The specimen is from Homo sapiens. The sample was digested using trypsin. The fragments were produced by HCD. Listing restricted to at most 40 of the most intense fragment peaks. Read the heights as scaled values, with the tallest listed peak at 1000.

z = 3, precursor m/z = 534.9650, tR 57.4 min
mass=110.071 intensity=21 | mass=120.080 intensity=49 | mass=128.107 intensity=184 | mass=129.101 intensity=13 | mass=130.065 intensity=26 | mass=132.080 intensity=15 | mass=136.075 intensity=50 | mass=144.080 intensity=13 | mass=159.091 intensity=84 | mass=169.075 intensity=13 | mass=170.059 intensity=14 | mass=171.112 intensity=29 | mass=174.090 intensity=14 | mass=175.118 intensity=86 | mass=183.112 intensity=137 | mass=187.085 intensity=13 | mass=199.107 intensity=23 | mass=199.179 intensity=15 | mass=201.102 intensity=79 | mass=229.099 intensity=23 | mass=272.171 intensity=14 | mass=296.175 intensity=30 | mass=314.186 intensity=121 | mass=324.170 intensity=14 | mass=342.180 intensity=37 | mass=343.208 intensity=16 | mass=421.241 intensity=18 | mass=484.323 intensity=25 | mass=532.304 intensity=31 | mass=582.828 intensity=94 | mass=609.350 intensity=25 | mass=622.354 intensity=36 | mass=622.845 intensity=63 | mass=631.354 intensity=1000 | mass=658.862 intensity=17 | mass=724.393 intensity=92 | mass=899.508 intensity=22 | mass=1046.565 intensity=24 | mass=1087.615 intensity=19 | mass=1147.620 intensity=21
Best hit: (ac)-LWPTFFERPLVR
Certainty: 99%
Modifications: acetylation on the N-terminus | Calculated mass: 1601.8718 Da | Precursor mass error: +0.8 ppm | Matched intensity: 77% | Bonds covered: 6 of 11 | From protein: Aldo-keto reductase family 1 member B10 (AKR1B10, O60218) | Protein's organism: Homo sapiens | Neutral mass: 1601.873 Da | Residues the ladder does not order: F5-R8, P9-V11
What each peak is:
y10++: 631.354
a1: 128.107
a2: 314.186
y9++: 582.828
y11++: 724.393
y1: 175.118
W immonium: 159.091
y10-NH3++: 622.845
F immonium: 120.080
b2: 342.180
y10-H2O++: 622.354
y8++: 532.304
int PT-CO: 171.112
y4: 484.323
int PT: 199.107
y7-NH3: 899.508
y9-NH3: 1147.620
y10+++: 421.241
b2-H2O: 324.170